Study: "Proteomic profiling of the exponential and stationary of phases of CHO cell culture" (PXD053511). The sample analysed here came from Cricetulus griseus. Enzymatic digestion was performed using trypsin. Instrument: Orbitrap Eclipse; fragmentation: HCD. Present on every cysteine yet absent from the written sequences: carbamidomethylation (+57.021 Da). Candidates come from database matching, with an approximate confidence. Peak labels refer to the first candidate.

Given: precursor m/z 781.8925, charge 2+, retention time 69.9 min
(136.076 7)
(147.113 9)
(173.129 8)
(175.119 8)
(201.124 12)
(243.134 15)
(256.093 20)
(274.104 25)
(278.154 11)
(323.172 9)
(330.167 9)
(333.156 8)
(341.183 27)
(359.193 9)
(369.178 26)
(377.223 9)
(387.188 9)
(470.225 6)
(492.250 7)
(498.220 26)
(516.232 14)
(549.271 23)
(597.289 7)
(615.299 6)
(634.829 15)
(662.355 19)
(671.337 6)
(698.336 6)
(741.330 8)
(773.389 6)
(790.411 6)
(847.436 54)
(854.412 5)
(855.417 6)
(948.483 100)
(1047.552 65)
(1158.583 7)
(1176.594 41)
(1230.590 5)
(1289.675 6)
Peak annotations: 948.48 -> y_9, 1047.55 -> y_10, 847.44 -> y_8, 1176.59 -> y_11, 498.22 -> b_5-18, 369.18 -> b_4-18, 274.10 -> b_3, 549.27 -> y_5, 256.09 -> b_3-18, 662.36 -> y_6, 243.13 -> LE internal, 516.23 -> b_5, 201.12 -> SL internal, 278.15 -> y_2, 387.19 -> b_4, 147.11 -> y_1, 359.19 -> a_4, 330.17 -> SLE internal, 377.22 -> y_3, 173.13 -> SL-28 internal, 597.29 -> b_6-18, 1158.58 -> y_11-18, 492.25 -> y_4, 615.30 -> b_6, 698.34 -> b_7-18, 790.41 -> y_7, 1289.68 -> y_12
Suggested sequence: EGSLEVTGQLGDVMK
Probability correct: 0.99
Calculated mass: 1561.7658 Da | Mass error: +3.0 ppm | Bond coverage: 12 of 14 | Neutral mass: 1561.770 Da | Stretches of unproven order: E1-S3